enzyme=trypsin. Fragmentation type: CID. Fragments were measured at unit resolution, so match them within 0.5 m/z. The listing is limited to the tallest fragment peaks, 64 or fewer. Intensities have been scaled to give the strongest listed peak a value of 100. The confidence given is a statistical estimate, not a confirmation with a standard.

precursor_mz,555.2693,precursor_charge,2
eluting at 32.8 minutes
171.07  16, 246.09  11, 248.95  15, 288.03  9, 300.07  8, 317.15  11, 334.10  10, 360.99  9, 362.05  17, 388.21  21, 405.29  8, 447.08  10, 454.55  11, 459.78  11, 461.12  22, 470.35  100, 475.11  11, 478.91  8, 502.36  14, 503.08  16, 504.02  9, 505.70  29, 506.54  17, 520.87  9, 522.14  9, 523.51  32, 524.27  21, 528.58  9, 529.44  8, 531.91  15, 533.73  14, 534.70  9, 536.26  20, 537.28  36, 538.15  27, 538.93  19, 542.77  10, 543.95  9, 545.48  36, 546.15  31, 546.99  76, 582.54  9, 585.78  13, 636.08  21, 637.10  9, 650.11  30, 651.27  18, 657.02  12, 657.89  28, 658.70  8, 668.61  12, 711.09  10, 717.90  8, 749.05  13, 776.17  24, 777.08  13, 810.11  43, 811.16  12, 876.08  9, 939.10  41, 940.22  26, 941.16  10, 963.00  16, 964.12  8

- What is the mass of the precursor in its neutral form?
  1108.524 Da, from (m/z − 1.00728) × 2.

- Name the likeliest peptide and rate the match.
  VAEC[Carbamidomethyl]FDAAVK
Confidence in the match: high
Could also be: none close

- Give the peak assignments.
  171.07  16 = b2, 246.09  11 = y2, 248.95  15 = unassigned, 288.03  9 = unassigned, 300.07  8 = b3 or y3-NH3, 317.15  11 = y3, 334.10  10 = unassigned, 360.99  9 = unassigned, 362.05  17 = unassigned, 388.21  21 = y4, 405.29  8 = y7++, 447.08  10 = unassigned, 454.55  11 = unassigned, 459.78  11 = b4, 461.12  22 = unassigned, 470.35  100 = y8++, 475.11  11 = unassigned, 478.91  8 = unassigned, 502.36  14 = unassigned, 503.08  16 = y5, 504.02  9 = unassigned, 505.70  29 = y9++, 506.54  17 = unassigned, 520.87  9 = unassigned, 522.14  9 = unassigned, 523.51  32 = unassigned, 524.27  21 = unassigned, 528.58  9 = unassigned, 529.44  8 = unassigned, 531.91  15 = unassigned, 533.73  14 = unassigned, 534.70  9 = unassigned, 536.26  20 = unassigned, 537.28  36 = unassigned, 538.15  27 = unassigned, 538.93  19 = unassigned, 542.77  10 = unassigned, 543.95  9 = unassigned, 545.48  36 = unassigned, 546.15  31 = precursor-H2O++, 546.99  76 = precursor-NH3++, 582.54  9 = unassigned, 585.78  13 = unassigned, 636.08  21 = unassigned, 637.10  9 = unassigned, 650.11  30 = y6, 651.27  18 = unassigned, 657.02  12 = unassigned, 657.89  28 = unassigned, 658.70  8 = unassigned, 668.61  12 = unassigned, 711.09  10 = unassigned, 717.90  8 = unassigned, 749.05  13 = unassigned, 776.17  24 = unassigned, 777.08  13 = unassigned, 810.11  43 = y7, 811.16  12 = y7 iso1, 876.08  9 = unassigned, 939.10  41 = y8, 940.22  26 = y8 iso1, 941.16  10 = unassigned, 963.00  16 = unassigned, 964.12  8 = unassigned

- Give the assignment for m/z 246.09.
  m/z 246.09 corresponds to y2, i.e. the last 2 residues (VK), charge 1+.

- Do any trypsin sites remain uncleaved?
  None present.

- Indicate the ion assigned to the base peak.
  The identity of the m/z 470.35 peak is y8++: the last 8 residues (ECFDAAVK), charge 2+.